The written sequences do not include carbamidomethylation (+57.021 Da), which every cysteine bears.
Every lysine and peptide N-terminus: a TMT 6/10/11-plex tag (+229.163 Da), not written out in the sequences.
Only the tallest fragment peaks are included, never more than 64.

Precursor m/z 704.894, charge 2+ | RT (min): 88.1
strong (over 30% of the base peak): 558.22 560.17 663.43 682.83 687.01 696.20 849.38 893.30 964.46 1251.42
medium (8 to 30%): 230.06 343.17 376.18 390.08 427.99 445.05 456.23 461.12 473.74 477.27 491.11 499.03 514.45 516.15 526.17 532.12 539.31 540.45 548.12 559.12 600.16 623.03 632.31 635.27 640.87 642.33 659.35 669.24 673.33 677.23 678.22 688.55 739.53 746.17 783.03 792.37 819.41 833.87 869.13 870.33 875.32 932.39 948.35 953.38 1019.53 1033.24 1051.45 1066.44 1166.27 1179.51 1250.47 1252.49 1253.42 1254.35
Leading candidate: CAVWWTK
Confidence in the match: 0.99
PTMs: only the fixed ones; Theoretical neutral mass: 1407.7739 Da; Explained intensity: 31%; Backbone bonds with an ion: 6 of 6; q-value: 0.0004; Cleavage: one end was not made by the enzyme; Residues the ladder does not order: none
Peak identities:
* 376.18 = y1
* 390.08 = b1
* 461.12 = b2
* 477.27 = y2
* 560.17 = b3
* 663.43 = y3
* 696.20 = parent-18^2+
* 746.17 = b4
* 849.38 = y4
* 932.39 = b5
* 948.35 = y5
* 1019.53 = y6

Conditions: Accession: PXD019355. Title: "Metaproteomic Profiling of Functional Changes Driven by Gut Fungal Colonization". The material is from Mus musculus. Conditions of this sample: material: jejunal tissue. The proteins had been digested by trypsin. Note that the data were acquired on Orbitrap Fusion Lumos with CID fragmentation. MS2 resolution: low (0.5 m/z tolerance).